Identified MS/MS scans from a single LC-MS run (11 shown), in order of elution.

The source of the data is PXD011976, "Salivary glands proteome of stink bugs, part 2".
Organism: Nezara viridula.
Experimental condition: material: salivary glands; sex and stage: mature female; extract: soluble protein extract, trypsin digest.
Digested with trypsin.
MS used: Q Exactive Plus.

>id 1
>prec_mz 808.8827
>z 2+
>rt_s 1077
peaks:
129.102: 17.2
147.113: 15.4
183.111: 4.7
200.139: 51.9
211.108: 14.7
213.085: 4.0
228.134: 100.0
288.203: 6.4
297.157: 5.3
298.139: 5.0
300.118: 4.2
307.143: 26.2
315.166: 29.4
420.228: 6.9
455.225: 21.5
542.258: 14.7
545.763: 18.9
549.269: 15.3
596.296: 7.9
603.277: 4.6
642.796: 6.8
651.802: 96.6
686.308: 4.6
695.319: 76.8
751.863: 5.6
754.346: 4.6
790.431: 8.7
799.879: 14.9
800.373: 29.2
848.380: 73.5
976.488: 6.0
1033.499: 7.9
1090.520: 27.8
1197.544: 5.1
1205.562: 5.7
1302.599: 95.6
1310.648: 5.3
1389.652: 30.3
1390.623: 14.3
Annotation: b2 (228.134) | y12^2+ (651.802) | y12 (1302.599) | y13^2+ (695.319) | y7 (848.380) | a2 (200.139) | b3 (315.166) | precursor-17^2+ (800.373) | y10 (1090.520) | y2 (307.143) | int PDGGK (455.225) | y10^2+ (545.763) | y1-18 (129.102) | y1 (147.113) | y4 (549.269) | precursor-18^2+ (799.879) | b2-17 (211.108) | y9 (1033.499) | y3 (420.228) | y12-18^2+ (642.796) | y14^2+ (751.863) | b3-18 (297.157) | b12 (1197.544) | b3-17 (298.139) | y11^2+ (603.277) | y13-18^2+ (686.308) | int SPD (300.118) | int PD (213.085)
Candidate: NLSPDGGKPSDELC(+57.02)K
Confidence: 99%
Competing matches: n/a

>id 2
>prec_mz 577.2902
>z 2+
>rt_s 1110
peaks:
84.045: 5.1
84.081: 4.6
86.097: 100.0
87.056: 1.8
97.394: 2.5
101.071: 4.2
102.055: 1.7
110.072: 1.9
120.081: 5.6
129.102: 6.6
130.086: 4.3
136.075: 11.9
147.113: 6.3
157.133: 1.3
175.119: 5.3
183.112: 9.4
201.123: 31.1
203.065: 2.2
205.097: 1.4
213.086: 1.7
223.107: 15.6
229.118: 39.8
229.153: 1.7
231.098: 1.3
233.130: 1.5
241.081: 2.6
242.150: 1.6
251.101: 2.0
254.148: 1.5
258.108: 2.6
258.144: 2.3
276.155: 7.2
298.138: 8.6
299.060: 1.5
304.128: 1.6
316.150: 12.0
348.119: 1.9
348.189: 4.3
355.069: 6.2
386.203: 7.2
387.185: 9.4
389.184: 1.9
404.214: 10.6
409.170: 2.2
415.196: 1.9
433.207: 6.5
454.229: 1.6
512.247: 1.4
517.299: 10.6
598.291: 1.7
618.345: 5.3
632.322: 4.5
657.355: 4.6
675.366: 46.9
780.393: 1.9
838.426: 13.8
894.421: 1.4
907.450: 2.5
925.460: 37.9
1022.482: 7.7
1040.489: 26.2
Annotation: imm(L/I) (86.097) | y6 (675.366) | b2 (229.118) | y8 (925.460) | a2 (201.123) | y9 (1040.489) | int SY-28 (223.107) | y7 (838.426) | b3 (316.150) | imm(Y) (136.075) | y3 (404.214) | y4 (517.299) | y3-17 (387.185) | b3-18 (298.138) | y9-18 (1022.482) | y3-18 (386.203) | y2 (276.155) | y1-18 (129.102) | y1 (147.113) | y5 (618.345) | imm(E-18) (84.045) | imm(K-17) (84.081) | y6-18 (657.355) | y1-17 (130.086) | imm(Q) (101.071) | int QE (258.108) | y8-18 (907.450) | y2-18 (258.144) | int DS (203.065) | int SYGT (409.170) | int SY (251.101) | imm(E) (102.055) | int IQ (242.150) | y8-18^2+ (454.229)
Candidate: IDSYGTIQEK
Confidence: 99%
Competing matches: n/a

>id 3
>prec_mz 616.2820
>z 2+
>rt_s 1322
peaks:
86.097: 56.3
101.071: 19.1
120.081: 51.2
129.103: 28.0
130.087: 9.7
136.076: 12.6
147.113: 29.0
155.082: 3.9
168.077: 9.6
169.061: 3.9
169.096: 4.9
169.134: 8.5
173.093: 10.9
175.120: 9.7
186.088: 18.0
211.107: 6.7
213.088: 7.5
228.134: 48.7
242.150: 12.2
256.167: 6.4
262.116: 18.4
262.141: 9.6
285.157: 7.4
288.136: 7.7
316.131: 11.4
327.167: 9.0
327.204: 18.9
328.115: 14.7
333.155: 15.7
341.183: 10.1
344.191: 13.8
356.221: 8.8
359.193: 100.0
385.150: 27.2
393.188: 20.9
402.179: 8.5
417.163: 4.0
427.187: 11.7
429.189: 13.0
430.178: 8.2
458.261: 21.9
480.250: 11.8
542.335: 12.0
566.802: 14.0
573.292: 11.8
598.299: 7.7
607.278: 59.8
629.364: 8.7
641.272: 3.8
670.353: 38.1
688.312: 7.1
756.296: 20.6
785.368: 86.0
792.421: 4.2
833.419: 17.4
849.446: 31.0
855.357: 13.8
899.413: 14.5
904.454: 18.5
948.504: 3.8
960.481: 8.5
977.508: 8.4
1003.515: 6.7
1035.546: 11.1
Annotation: y3 (359.193) | y7 (785.368) | precursor-18^2+ (607.278) | imm(F) (120.081) | y1 (147.113) | y1-18 (129.103) | y4 (458.261) | y7^2+ (393.188) | b7-18 (756.296) | a1 (101.071) | b2 (186.088) | b3 (333.155) | int PDD (328.115) | y8 (899.413) | b8-18 (855.357) | b4-18 (429.189) | y5 (573.292) | b3-17 (316.131) | y3-18 (341.183) | y1-17 (130.087) | b2-18 (168.077) | y2 (262.141) | b4-17 (430.178) | int PD (213.088) | y6 (688.312) | b2-17 (169.061) | b6-18 (641.272)
Candidate: QGFNPDDVPDK
Confidence: 99%
Competing matches: n/a

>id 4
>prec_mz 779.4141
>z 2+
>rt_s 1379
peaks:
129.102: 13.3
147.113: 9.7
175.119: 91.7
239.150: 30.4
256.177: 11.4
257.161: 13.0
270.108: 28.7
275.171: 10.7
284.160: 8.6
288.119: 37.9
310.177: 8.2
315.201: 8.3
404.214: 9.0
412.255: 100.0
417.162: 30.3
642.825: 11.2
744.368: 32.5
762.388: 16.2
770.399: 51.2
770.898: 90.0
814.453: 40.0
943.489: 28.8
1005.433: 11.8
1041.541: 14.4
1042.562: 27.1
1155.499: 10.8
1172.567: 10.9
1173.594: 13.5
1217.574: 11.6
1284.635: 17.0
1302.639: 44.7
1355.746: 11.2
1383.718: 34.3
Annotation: y1 (175.119) | precursor-17^2+ (770.898) | precursor-18^2+ (770.399) | y11 (1302.639) | y7 (814.453) | b12 (1383.718) | b6 (744.368) | b2-17 (239.150) | y8 (943.489) | y9 (1042.562) | b11 (1284.635) | y10 (1173.594) | y2-17 (257.161) | b2 (256.177) | b11^2+ (642.825)
Candidate: VREMVEQANNLVR
Confidence: 99%
Competing matches: n/a

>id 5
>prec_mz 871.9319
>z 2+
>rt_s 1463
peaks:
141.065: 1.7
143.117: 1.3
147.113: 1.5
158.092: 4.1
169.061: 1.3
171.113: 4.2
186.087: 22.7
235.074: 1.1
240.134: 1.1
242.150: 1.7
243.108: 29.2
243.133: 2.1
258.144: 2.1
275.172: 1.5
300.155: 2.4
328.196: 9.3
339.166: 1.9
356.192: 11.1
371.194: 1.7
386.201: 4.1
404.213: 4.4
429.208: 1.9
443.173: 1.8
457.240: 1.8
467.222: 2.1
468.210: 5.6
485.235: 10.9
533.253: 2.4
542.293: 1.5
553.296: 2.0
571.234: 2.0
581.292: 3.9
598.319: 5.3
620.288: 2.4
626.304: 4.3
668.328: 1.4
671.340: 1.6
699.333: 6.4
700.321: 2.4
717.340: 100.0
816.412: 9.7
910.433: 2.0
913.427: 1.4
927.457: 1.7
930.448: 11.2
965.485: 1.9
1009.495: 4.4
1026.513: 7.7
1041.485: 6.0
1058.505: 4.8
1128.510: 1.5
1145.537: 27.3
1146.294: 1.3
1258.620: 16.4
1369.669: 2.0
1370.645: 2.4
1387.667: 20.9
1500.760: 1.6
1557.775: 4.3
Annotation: y6 (717.340) | b3 (243.108) | y10 (1145.537) | b2 (186.087) | y12 (1387.667) | y11 (1258.620) | y8 (930.448) | b4 (356.192) | b5 (485.235) | y7 (816.412) | a4 (328.196) | b10 (1026.513) | y6-18 (699.333) | y9-17 (1041.485) | b5-17 (468.210) | b6 (598.319) | y9 (1058.505) | y3 (404.213) | b10-17 (1009.495) | y14 (1557.775) | int GI (171.113) | a2 (158.092) | y3-18 (386.201) | b6-17 (581.292) | y5 (620.288) | y12-17 (1370.645) | y6-17 (700.321) | y4 (533.253) | int GIE (300.155) | b5-18 (467.222) | y2-17 (258.144) | int IE (243.133) | b9-17 (910.433) | int PSEEQ (571.234) | y12-18 (1369.669) | int SQNV (429.208) | b4-17 (339.166) | a5 (457.240) | int PSEE (443.173) | b9 (927.457) | int AGI (242.150) | int AGIE (371.194) | y13 (1500.760) | y2 (275.172) | y1 (147.113) | y10-17 (1128.510) | y8-17 (913.427) | b7-17 (668.328) | int GI-28 (143.117) | b2-17 (169.061)
Candidate: NAGIELSQNVPSEEQK
Confidence: 99%
Competing matches: n/a

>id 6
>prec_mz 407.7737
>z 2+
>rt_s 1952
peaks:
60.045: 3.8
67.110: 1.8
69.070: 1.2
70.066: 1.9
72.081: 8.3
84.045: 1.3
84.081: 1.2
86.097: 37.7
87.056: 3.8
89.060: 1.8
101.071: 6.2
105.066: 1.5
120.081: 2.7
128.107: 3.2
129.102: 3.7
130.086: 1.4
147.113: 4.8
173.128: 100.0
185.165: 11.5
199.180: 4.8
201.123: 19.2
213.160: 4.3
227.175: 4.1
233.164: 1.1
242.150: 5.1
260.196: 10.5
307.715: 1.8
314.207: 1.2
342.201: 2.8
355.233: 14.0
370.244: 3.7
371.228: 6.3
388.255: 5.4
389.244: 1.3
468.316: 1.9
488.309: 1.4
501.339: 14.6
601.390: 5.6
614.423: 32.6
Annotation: a2 (173.128) | imm(L/I) (86.097) | y5 (614.423) | b2 (201.123) | y4 (501.339) | int ILQ (355.233) | y2 (260.196) | y3-17 (371.228) | imm(Q) (101.071) | y3 (388.255) | int LQ (242.150) | y1 (147.113) | int II-28 (199.180) | int II (227.175) | a1 (60.045) | y1-18 (129.102) | y3-18 (370.244) | int IILQ (468.316) | y5^2+ (307.715) | y1-17 (130.086) | imm(Q-17) (84.045) | imm(K-17) (84.081) | b3 (314.207)
Candidate: SIILQLK
Confidence: 99%
Competing matches: n/a

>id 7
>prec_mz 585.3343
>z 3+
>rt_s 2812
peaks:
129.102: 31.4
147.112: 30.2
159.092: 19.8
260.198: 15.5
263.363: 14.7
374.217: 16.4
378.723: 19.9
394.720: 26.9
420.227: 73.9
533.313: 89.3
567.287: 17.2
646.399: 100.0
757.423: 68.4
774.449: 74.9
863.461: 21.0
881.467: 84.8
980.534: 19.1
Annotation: y5 (646.399) | y4 (533.313) | b9 (881.467) | y6 (774.449) | y3 (420.227) | y6-17 (757.423) | y1-18 (129.102) | y1 (147.112) | b9-18 (863.461) | b10 (980.534) | y2 (260.198)
Candidate: IPTPLNTSGVQLIC(+57.02)LK
Confidence: 90%
Competing matches: n/a

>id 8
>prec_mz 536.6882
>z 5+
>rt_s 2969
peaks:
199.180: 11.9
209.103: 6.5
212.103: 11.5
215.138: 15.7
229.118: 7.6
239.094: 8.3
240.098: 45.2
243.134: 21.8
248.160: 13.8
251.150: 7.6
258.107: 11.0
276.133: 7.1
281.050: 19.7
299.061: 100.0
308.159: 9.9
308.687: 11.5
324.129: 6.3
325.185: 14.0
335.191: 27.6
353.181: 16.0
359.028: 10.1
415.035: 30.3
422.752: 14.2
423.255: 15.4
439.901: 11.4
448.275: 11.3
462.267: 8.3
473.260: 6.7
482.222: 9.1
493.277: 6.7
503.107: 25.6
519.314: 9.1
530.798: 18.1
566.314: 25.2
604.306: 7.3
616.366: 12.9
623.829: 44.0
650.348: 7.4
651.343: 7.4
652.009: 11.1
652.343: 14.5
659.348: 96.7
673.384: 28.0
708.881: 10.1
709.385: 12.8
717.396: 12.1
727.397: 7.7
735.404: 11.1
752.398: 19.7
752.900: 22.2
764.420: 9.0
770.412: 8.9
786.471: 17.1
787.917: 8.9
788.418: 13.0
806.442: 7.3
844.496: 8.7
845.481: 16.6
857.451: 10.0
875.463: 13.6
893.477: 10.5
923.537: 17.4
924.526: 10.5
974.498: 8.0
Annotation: y13^2+ (659.348) | b2-18 (240.098) | y12^2+ (623.829) | y7 (673.384) | y3 (335.191) | y11^2+ (566.314) | y15^2+ isotope (752.900) | int IE (243.134) | y15^2+ (752.398) | y10^2+ (530.798) | y9 (923.537) | y8 (786.471) | b3-18 (353.181) | int IE-28 (215.138) | y19^3+ isotope (652.343) | y2 (248.160) | y16^2+ isotope (788.418) | y6 (616.366) | y14^2+ isotope (709.385) | y6^2+ (308.687) | y13^3+ (439.901) | y4 (448.275) | y19^3+ (652.009) | b2 (258.107) | y14^2+ (708.881) | y5 (519.314) | b4-18 (482.222) | y16^2+ (787.917) | y22^3+ (770.412) | y9^2+ (462.267) | b8-18 (974.498) | y21^3+ (727.397) | int LH (251.150) | y13-18^2+ (650.348) | int ELLH (493.277) | int AH (209.103) | int DAH (324.129)
Candidate: EQIELLHELASVADAHHLGPAISTK
Confidence: 99%
Competing matches: n/a

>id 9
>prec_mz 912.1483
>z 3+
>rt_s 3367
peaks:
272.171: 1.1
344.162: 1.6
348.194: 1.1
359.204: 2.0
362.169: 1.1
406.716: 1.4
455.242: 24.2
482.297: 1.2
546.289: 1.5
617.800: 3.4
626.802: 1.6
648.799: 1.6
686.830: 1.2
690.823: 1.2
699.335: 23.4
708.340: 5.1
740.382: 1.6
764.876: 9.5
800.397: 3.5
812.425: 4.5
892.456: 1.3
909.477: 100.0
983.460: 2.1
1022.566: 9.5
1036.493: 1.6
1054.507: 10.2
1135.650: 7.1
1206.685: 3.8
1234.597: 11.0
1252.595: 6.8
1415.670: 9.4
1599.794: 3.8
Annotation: y8 (909.477) | y8^2+ (455.242) | b13-18 (1234.597) | b11 (1054.507) | y9 (1022.566) | b14 (1415.670) | y10 (1135.650) | b13 (1252.595) | y7 (812.425) | b16 (1599.794) | y11 (1206.685) | b10 (983.460) | y3 (359.204) | b11-18 (1036.493) | b7 (740.382) | int PTY-18 (344.162) | int PTYLA (546.289) | y7^2+ (406.716) | y8-17 (892.456) | b5 (482.297) | int PTY (362.169) | y2 (272.171) | int YLA (348.194)
Candidate: GPLTIEEGADAPTYLALLPPNIESPR
Confidence: 98%
Competing matches: n/a

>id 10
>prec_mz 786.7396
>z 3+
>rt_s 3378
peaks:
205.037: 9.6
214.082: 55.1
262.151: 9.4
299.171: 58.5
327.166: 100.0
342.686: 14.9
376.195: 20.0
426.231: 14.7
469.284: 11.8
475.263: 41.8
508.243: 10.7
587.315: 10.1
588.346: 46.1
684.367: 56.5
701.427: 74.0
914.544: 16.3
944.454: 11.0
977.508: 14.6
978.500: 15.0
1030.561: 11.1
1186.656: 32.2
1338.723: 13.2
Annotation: b3 (327.166) | y6 (701.427) | a3 (299.171) | b2 (214.082) | y5 (588.346) | y4 (475.263) | y11 (1186.656) | y3 (376.195) | y8 (914.544) | b4 (426.231) | y2 (262.151)
Candidate: (+42.01)-GNLVNEFNLESGQNVLLVNSR
Confidence: 99%
Competing matches: n/a

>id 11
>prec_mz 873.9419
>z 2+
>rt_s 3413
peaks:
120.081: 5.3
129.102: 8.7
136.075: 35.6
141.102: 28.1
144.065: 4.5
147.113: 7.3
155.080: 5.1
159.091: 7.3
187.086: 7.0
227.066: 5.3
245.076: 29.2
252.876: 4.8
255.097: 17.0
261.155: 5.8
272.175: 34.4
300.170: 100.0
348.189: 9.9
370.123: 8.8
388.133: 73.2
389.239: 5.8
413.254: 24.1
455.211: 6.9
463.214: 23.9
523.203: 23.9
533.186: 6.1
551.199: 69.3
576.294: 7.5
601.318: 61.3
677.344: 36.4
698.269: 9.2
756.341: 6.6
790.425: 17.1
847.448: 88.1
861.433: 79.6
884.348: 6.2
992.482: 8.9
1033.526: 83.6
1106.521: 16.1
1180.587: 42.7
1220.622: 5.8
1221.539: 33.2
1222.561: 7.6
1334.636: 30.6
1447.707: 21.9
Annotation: b2 (300.170) | y7 (861.433) | y5 (601.318) | imm(Y) (136.075) | a2 (272.175) | y10 (1221.539) | y11 (1334.636) | b3 (413.254) | y12 (1447.707) | y9 (1106.521) | y8 (992.482) | y1-18 (129.102) | y1 (147.113) | imm(W) (159.091) | int PDLE (455.211) | y3 (389.239)
Candidate: LWLLDNMPYPDLEK
Confidence: 99%
Competing matches: n/a